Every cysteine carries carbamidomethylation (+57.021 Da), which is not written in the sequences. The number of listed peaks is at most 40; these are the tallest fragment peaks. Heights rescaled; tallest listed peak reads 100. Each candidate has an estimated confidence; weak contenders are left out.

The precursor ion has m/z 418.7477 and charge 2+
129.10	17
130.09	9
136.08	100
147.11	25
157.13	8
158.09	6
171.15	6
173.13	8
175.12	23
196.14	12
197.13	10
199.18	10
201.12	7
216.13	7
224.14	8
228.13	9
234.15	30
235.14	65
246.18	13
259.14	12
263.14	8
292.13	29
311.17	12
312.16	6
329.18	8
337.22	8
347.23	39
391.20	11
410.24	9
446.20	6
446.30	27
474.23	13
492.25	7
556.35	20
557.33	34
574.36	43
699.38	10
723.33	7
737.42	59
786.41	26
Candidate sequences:
1. VYQVTVK (confidence 0.99)
Modified residues: none | Elemental formula: C39H65N9O11 | Calculated monoisotopic mass: 835.4804 Da | Precursor error: +0.6 ppm | Matched intensity: 72% | Backbone bonds with an ion: 6 of 6 | Source protein: SLH domain-containing protein (Moth_0320, Q2RLN5) | Position in protein: 134-140 | Organism: Moorella thermoacetica | Residues whose order the peaks leave open: none
Peak labels: 147.11 [y1]; 246.18 [y2]; 347.23 [y3]; 446.30 [y4]; 574.36 [y5]; 737.42 [y6]; 263.14 [b2]; 391.20 [b3]; 129.10 [y1-H2O]; 130.09 [y1-NH3]; 556.35 [y5-H2O]; 557.33 [y5-NH3]; 235.14 [a2]; 173.13 [int VT-CO]; 201.12 [int VT]; 228.13 [int QV]; 292.13 [int YQ]; 311.17 [int QVT-H2O]; 329.18 [int QVT]; 492.25 [int YQVT]; 136.08 [Imm-Y]

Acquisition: Derived from Moorella thermoacetica ATCC 39073. Conditions of this sample: strain: ATCC 39073. Proteolysis was carried out with trypsin. Data were collected with HCD fragmentation on Orbitrap Fusion Lumos.